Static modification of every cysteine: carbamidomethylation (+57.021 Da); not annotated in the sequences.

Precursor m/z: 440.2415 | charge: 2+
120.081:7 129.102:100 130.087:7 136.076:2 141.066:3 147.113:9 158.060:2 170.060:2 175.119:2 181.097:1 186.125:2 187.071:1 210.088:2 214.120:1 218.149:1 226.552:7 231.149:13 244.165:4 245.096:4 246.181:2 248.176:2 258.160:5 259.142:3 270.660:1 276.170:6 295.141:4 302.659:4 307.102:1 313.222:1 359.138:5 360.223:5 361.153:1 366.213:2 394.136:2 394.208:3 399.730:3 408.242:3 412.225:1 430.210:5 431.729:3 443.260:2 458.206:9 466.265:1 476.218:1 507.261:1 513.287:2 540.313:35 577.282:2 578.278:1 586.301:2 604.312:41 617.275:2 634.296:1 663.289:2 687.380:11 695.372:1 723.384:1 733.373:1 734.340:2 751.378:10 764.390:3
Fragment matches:
y1	147.11
y2	246.18
y3	360.22
y4	507.26
y5	604.31
y5^2	302.66
y6	751.38
b2	276.17
b5	634.30
b6	733.37
y1-H2O	129.10
y1-NH3	130.09
y4-CH4SO	443.26
y5-CH4SO	540.31
y5-CH4SO^2	270.66
y6-CH4SO	687.38
b2-H2O	258.16
b2-NH3	259.14
b5-NH3	617.28
a2	248.18
p-CH4SO^2	408.24
p-NH3^2	431.73
int. PM[+15.9949]N	359.14
int. M[+15.9949]NV	361.15
int. PM[+15.9949]NV	458.21
imm F	120.08
Proposed peptides: {"KFPM[+15.9949]NVK": "confident"}
PTMs: oxidation on M4
Molecular formula: C40H66N10O10S
Theoretical neutral mass: 878.4684 Da
Precursor error: +0.0 ppm
Intensity explained: 76%
Backbone bonds with an ion: 6 of 6
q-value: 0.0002
Protein match: ABC transporter substrate-binding protein (CBS1_04840, A0ABX5QRL8)
Position in protein: 330-336
Protein's organism: Fervidobacterium changbaicum

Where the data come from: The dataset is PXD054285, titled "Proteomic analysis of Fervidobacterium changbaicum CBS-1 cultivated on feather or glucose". The sample was sourced from Fervidobacterium changbaicum. Proteolysis was carried out with trypsin. Mass spectrometer used: Orbitrap Exploris 480.